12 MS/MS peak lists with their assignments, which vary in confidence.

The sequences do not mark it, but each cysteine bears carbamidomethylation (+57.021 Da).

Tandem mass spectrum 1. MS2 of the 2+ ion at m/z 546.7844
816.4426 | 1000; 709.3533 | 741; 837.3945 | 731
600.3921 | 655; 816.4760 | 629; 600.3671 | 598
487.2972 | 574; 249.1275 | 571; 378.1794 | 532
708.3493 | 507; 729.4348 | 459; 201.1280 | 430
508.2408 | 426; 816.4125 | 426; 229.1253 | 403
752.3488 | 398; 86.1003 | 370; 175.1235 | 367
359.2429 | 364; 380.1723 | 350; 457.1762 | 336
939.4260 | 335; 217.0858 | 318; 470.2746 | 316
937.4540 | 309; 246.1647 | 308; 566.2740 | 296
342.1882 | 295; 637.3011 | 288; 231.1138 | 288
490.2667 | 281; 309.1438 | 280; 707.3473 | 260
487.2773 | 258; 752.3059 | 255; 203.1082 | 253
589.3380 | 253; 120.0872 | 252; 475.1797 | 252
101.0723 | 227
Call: EFSEIQLAR
Probability: 0.95
Modifications: none
Theoretical neutral mass: 1091.5611 Da
Protein: Monofunctional C1-tetrahydrofolate synthase, mitochondrial (MTHFD1L, Q6UB35)
Residues the ladder does not order: E1-F2, L7-A8
Peaks accounted for: imm(Q) = 101.07, y1 = 175.12, y2-NH3 = 229.13, a2 = 249.13, y3 = 359.24, y4-NH3 = 470.27, b4-H2O = 475.18, y4 = 487.30, y5 = 600.39, y6 = 729.43, y7 = 816.44

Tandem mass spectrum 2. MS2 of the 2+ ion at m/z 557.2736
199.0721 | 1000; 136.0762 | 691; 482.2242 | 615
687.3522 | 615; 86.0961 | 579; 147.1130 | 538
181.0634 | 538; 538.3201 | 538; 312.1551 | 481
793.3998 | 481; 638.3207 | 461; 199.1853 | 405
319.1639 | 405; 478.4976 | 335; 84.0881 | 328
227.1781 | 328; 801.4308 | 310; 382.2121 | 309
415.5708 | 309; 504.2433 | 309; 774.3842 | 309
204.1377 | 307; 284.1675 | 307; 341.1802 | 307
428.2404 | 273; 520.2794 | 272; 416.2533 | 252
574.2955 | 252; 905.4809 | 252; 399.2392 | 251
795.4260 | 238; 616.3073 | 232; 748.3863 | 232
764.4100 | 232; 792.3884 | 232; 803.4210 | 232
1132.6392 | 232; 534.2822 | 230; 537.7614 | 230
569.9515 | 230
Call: no confident match

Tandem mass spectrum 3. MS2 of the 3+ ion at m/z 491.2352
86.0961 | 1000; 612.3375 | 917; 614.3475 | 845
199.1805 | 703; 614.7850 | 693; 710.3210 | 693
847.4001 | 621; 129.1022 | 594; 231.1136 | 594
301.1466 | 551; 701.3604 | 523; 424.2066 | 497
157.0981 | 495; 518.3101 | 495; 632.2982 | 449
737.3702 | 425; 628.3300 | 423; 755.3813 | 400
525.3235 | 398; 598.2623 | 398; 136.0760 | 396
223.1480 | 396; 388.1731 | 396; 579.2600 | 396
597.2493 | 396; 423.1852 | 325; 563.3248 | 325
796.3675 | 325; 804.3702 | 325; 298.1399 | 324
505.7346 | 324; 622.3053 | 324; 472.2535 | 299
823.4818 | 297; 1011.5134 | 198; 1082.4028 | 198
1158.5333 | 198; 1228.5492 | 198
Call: SGVAFYHLGDYDK
Probability: 0.75
Peaks accounted for: imm(L/I) = 86.10, y1-H2O = 129.10, imm(Y) = 136.08, y7++ = 424.21, y8++ = 505.73, y9++ = 579.26, y5 = 597.25, y10++ = 614.79, y7 = 847.40, y10 = 1228.55

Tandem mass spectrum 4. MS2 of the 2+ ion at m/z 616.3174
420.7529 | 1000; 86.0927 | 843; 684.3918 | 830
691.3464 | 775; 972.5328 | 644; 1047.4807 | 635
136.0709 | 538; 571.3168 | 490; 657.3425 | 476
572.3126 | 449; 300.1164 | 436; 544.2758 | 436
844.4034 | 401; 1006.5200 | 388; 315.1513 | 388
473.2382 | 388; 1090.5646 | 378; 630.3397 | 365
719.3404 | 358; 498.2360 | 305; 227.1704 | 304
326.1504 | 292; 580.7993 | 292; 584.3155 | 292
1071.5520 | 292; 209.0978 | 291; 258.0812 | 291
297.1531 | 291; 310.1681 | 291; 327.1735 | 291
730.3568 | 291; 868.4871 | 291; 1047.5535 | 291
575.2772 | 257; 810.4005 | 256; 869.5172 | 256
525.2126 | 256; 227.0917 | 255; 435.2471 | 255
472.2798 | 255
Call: LADQIFAYYK
Probability: 0.70
Peaks accounted for: y3 = 473.24, y4 = 544.28, y5 = 691.35

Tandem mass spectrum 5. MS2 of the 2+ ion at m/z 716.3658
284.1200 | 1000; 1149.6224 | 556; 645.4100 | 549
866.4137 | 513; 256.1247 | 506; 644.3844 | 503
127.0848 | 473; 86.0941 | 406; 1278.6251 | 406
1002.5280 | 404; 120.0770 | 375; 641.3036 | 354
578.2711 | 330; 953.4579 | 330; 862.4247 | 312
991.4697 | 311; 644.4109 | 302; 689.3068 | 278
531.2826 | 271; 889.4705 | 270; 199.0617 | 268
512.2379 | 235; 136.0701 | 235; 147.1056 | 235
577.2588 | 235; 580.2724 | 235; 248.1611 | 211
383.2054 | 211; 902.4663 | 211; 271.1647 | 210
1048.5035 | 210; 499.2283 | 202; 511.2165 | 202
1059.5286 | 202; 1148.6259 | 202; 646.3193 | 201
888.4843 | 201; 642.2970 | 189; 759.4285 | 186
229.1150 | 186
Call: no confident match

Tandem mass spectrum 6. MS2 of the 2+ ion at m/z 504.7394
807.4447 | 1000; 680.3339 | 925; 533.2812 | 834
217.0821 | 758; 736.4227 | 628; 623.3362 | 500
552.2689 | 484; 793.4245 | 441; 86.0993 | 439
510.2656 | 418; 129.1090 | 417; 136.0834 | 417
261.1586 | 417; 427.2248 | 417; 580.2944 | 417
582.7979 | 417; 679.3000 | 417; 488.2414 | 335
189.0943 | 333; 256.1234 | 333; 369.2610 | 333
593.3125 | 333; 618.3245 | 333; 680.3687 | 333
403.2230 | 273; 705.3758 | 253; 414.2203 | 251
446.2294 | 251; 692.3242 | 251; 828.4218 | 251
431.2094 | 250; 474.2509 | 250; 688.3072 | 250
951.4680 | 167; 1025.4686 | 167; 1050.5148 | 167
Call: unknown

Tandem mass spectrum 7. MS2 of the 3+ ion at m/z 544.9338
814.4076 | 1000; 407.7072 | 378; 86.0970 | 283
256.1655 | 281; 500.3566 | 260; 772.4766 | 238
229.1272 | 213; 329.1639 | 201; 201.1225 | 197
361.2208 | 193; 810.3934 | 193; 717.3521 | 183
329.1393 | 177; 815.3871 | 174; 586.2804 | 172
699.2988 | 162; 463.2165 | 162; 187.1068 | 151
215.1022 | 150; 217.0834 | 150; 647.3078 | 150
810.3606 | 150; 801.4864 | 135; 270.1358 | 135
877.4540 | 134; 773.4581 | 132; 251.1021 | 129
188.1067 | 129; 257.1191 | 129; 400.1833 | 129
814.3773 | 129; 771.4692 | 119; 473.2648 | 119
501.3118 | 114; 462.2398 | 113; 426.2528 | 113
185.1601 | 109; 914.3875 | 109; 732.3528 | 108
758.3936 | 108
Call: unassigned

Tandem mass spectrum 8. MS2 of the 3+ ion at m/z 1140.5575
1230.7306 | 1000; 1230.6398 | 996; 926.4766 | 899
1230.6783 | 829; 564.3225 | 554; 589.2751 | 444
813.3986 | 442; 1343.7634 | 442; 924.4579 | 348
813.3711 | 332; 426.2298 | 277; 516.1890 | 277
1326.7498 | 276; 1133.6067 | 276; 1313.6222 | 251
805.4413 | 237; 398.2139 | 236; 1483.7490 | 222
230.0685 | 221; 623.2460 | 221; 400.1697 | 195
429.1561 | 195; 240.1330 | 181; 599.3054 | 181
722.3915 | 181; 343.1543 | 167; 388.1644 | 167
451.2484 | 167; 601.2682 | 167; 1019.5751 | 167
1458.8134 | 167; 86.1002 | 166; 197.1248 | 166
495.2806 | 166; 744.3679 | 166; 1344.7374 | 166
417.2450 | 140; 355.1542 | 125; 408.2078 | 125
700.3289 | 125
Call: no reliable match

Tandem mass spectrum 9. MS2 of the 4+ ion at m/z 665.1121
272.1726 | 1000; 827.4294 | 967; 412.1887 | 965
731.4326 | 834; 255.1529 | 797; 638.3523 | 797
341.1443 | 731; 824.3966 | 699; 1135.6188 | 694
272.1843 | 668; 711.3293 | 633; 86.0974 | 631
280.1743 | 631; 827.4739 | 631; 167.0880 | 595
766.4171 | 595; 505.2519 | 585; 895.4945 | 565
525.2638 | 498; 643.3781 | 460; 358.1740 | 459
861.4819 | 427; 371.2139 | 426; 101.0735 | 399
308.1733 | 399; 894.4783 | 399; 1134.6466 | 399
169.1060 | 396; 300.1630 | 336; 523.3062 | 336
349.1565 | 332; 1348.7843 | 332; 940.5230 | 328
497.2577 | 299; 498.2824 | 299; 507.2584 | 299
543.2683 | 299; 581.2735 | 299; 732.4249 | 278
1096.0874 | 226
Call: unassigned

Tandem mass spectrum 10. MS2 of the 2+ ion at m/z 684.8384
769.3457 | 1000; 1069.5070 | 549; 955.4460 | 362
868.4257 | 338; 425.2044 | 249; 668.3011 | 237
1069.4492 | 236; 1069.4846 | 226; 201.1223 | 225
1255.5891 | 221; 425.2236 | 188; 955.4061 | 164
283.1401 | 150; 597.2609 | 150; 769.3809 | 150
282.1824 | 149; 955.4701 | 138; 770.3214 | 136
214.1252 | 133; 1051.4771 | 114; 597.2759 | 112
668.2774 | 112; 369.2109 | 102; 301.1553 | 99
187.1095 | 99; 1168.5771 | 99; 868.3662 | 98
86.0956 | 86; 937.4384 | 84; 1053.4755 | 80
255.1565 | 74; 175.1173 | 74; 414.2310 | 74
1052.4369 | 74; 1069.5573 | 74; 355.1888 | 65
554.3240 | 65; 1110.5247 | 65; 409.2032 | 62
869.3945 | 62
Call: unidentified

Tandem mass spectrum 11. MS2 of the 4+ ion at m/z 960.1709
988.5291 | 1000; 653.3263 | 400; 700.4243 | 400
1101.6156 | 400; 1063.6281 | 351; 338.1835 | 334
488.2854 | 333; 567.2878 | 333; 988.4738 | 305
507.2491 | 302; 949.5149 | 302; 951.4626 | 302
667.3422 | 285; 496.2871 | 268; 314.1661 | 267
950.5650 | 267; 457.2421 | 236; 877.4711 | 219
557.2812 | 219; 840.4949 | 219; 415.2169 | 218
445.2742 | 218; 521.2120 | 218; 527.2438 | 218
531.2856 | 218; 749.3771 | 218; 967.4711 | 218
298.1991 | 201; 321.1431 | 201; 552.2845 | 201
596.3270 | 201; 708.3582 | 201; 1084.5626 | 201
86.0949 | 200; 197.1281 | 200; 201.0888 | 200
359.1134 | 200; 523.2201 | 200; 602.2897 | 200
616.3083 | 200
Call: unidentified

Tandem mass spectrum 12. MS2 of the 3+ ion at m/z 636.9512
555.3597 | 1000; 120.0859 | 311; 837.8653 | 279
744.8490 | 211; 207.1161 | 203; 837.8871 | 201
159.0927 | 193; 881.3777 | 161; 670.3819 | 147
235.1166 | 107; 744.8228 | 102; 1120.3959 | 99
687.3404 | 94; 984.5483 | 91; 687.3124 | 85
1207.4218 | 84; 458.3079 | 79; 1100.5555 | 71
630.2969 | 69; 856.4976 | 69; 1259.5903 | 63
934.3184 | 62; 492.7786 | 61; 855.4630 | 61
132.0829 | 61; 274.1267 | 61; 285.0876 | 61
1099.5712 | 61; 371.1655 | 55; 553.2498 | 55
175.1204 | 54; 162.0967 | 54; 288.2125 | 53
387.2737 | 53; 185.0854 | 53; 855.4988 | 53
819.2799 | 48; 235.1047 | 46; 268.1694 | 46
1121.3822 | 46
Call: none found

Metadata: The biological source of the sample is Homo sapiens. Deep one-shot shotgun proteome profiling of a human induced pluripotent stem cell line using a two-meter monolithic silica C18 capillary column without prefractionation. Measurements were done in triplicate to build a customized protein database; there are no experimental groups. Tryptic digest of 4 µg cell lysate injected directly onto a 2 m, 100 µm i.d. monolithic silica C18 capillary column; 8 h gradient at 500 nL/min; TripleTOF 5600; triplicate measurements. Proteolysis was carried out with trypsin. Measured on TripleTOF 5600.